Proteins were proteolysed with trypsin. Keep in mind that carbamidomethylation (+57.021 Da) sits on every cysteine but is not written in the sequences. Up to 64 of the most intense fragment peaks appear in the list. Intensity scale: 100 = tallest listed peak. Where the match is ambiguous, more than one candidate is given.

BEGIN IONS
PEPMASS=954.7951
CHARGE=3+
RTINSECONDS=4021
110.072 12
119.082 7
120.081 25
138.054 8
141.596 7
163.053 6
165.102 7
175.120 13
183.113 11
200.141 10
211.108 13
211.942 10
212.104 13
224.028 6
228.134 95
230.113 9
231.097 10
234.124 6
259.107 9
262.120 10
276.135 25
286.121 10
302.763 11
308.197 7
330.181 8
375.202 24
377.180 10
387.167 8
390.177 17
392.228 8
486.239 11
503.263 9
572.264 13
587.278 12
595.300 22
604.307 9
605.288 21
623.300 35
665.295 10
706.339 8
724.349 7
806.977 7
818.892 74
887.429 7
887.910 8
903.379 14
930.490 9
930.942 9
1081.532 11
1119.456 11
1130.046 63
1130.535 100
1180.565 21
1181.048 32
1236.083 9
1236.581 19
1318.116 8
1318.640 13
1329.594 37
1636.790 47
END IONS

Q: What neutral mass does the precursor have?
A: The expression (m/z − 1.00728) × 3 evaluates to 2861.363 Da.

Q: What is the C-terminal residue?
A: R, arginine.

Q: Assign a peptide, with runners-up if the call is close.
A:
1) INFQTPGMLSHPPIPITDMAEHMER: high

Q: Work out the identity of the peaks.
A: immonium H (110.072), immonium F (120.081), y1 (175.120), a2 (200.141), b2-NH3 (211.108), int QT-H2O (212.104), b2 (228.134), int QT (230.113), int NF-CO (234.124), int NF (262.120), int FQ (276.135), int PGM (286.121), int PPI (308.197), b3 (375.202), int FQT (377.180), int TPGM (387.167), int NFQ (390.177), b4-NH3 (486.239), b4 (503.263), y4 (572.264), b5-NH3 (587.278), b5 (604.307), b11-NH3²⁺ (605.288), int PGMLSH (623.300), y11²⁺ (665.295), y14²⁺ (818.892), y15²⁺ (887.429), y7 (903.379), y16²⁺ (930.942), b20²⁺ (1081.532), y9 (1119.456), y20²⁺ (1130.046), y21²⁺ (1180.565), y22-NH3²⁺ (1236.083), y22-NH3²⁺+i (1236.581), y23²⁺ (1318.116), y11 (1329.594), y14 (1636.790)

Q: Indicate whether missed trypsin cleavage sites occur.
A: There are none.

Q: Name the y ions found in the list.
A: y1, y4, y7, y9, y11, y14, y15, y16, y20, y21 and y23.

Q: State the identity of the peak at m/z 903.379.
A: m/z 903.379 corresponds to y7, i.e. the last 7 residues (MAEHMER), charge 1+.

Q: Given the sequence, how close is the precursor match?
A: Calculated m/z: 954.7960; error: -1.0 ppm.